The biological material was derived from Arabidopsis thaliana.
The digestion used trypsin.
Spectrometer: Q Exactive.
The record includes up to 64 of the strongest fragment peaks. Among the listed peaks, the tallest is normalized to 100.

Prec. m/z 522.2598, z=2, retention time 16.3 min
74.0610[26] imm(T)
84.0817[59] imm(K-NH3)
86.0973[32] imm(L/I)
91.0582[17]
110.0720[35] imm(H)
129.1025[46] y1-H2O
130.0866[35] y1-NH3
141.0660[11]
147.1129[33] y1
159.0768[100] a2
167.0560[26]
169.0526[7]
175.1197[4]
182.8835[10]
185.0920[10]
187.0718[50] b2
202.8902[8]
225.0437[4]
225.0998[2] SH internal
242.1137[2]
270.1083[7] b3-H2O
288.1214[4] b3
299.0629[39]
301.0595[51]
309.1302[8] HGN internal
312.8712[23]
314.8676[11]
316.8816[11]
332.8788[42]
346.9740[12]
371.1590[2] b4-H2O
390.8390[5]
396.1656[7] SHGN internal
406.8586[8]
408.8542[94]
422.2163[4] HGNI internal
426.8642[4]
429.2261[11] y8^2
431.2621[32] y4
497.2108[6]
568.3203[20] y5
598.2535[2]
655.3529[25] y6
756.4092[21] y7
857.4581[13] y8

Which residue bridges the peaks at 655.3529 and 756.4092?
Delta = 101.0563; match: threonine (T) (residue mass 101.0477).

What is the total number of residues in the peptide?
10 residues long.

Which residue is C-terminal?
K = lysine.

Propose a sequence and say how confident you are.
* DATTSHGNIK	0.99

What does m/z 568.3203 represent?
m/z 568.3203 represents y5, namely the last 5 residues (HGNIK), charge 1+.